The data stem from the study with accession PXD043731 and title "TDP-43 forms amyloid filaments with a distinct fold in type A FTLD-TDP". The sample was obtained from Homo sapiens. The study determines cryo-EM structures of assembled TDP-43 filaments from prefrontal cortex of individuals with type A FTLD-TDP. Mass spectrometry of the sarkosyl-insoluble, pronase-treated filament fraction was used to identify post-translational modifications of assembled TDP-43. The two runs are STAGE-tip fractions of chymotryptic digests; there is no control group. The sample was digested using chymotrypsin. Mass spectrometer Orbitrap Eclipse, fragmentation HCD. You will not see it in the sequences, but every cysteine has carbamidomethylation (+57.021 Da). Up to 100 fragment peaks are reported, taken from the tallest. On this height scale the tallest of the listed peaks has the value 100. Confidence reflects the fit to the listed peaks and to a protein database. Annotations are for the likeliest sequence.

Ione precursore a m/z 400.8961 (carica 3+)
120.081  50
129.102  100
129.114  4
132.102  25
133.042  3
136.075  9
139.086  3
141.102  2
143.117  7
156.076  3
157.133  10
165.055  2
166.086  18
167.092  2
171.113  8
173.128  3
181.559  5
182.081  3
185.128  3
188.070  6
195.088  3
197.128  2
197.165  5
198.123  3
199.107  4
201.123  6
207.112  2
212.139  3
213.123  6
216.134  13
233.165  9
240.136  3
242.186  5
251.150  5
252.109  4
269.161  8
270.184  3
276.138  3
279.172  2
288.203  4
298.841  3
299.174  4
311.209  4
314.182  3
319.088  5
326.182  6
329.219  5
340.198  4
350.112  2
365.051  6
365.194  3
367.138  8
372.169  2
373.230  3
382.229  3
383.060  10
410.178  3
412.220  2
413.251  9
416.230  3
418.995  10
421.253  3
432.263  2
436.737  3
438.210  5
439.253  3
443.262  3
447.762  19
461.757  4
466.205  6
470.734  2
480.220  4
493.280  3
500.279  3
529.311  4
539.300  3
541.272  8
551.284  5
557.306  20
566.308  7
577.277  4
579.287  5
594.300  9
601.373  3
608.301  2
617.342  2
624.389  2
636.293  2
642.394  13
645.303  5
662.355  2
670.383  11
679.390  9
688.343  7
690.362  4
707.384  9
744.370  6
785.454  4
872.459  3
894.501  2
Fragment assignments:
166.086 y1 +F
279.172 y2 +L
416.230 y3 +H
645.303 y5 +DN
744.370 y6 +V
872.459 y7 +K
436.737 y7^2+
493.280 y8^2+ +I
216.134 b2 +SK
329.219 b3 +I
785.454 b7
461.757 b8^2+ +H
198.123 b2-H2O
199.107 b2-NH3
311.209 b3-H2O
270.184 b5-NH3^2+
120.081 immonium F
Putative peptide: SKIKVDNHLF
Confidence in the match: 99%
Molecular formula: C55H89N15O15
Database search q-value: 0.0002
Order taken from the database: S1-K2, D6-N7